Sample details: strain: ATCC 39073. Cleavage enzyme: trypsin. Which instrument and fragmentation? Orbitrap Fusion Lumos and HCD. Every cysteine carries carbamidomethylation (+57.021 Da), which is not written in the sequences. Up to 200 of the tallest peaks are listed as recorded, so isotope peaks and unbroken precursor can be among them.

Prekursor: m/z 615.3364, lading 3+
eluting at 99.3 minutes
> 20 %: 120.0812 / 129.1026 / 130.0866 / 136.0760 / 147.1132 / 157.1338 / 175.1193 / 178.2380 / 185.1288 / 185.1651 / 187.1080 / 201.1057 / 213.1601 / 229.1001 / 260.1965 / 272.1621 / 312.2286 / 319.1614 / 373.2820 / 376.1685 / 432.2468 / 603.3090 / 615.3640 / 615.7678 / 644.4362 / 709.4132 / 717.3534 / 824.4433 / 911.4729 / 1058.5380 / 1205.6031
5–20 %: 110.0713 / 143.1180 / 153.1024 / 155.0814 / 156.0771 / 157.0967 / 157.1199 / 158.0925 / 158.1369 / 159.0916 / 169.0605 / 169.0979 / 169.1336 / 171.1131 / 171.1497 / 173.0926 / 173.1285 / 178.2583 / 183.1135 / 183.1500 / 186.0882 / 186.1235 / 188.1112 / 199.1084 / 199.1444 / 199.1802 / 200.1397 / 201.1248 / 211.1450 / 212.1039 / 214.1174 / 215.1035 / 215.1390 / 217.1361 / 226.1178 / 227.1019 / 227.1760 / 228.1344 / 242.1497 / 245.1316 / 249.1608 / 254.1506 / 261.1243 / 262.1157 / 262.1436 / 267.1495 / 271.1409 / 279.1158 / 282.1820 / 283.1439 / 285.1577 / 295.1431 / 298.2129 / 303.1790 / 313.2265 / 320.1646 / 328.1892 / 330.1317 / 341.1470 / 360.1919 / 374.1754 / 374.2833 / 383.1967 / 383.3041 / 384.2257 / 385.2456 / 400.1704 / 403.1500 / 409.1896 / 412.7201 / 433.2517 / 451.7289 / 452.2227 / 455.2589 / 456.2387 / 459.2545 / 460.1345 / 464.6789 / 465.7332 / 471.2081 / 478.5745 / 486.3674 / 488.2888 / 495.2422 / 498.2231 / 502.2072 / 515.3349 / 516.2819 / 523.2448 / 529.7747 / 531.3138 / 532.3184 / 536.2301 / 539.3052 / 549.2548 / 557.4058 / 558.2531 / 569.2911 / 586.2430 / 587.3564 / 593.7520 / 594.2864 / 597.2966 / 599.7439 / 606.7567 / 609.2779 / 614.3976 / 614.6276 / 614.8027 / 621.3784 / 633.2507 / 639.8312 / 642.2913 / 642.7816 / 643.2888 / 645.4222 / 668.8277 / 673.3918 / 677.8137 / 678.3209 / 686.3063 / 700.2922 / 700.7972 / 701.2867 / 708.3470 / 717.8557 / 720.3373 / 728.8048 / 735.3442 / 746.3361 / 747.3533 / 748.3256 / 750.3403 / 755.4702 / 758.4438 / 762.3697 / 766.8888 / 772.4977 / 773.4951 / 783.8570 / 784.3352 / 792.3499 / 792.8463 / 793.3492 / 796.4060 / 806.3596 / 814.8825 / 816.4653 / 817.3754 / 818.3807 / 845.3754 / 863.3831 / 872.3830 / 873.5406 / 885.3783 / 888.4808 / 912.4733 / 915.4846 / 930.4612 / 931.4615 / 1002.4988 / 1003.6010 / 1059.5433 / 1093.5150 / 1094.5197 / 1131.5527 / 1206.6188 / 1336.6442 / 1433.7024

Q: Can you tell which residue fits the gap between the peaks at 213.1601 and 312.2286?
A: Spacing 99.0685 -> valine (V), residue mass 99.0684.

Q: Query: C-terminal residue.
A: Arginine, i.e. R.

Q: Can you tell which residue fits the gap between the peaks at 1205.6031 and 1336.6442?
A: The gap equals 131.0411 and corresponds to methionine (M), which has a residue mass of 131.0405.

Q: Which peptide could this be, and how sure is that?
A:
  IVVVPMFFSN[Deamidated]GLHVQR	99%

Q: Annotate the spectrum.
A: 213.16 b2 | 185.17 a2 | 911.47 y8 | 717.35 y12^2 | 1205.60 y10 | 312.23 b3 | 1058.54 y9 | 709.41 y6 | 120.08 immonium F | 376.17 int PMF | 824.44 y7 | 603.31 y10^2 | 175.12 y1 | 717.86 y12^2 M+1 | 1336.64 y11 | 912.47 y8 M+1 | 456.24 y8^2 | 529.77 y9^2 | 708.35 y12-H2O^2 | 110.07 immonium H | 1433.70 y12 | 303.18 y2 | 1059.54 y9 M+1 | 621.38 b6-H2O | 539.31 y4 | 298.21 int VVV | 766.89 y13^2 | 668.83 y11^2 | 412.72 y7^2 | 158.09 y1-NH3

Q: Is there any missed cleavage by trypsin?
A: Missed cleavages: none.